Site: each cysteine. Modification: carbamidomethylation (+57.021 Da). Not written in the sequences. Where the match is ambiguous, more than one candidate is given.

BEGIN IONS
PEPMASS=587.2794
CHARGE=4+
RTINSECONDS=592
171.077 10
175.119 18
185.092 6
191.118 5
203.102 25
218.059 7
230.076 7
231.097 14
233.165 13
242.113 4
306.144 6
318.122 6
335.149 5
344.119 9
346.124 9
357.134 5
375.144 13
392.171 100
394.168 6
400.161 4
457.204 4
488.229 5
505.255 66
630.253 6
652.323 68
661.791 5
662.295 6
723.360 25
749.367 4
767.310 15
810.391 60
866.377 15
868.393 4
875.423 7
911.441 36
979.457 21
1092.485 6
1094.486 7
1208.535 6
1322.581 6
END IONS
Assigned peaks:
y1 +R 175.119
y2 +C 335.149
y3 +G 392.171
y4 +I 505.255
y5 +F 652.323
y6 +A 723.360
y7 +S 810.391
y8 +T 911.441
b2 +TE 231.097
b3 +D 346.124
b5 +FH 630.253
b6 +H 767.310
b7 +V 866.377
b8 +I 979.457
b9 +D 1094.486
b10 +N 1208.535
b11 +N 1322.581
b11++ 661.791
y2-NH3 318.122
y3-NH3 375.144
y4-NH3 488.229
a2 203.102
internal GC 218.059
internal DN 230.076
internal SAF 306.144
internal DNN 344.119
internal DFH 400.161
internal IDNN 457.204
b11++ isotope 662.295
Suggested sequence: TEDFHHVIDNNLTSAFIGCR
Match probability: 99%
Other possibilities: none
Mods: only the fixed ones; Mass error: +1.1 ppm; Bond coverage: 17 of 19; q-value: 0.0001; Measured neutral mass: 2345.088 Da

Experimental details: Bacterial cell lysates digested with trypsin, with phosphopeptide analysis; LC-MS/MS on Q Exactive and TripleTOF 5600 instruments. Recorded for this sample: organism: Helicobacter pylori. Cleaved with trypsin.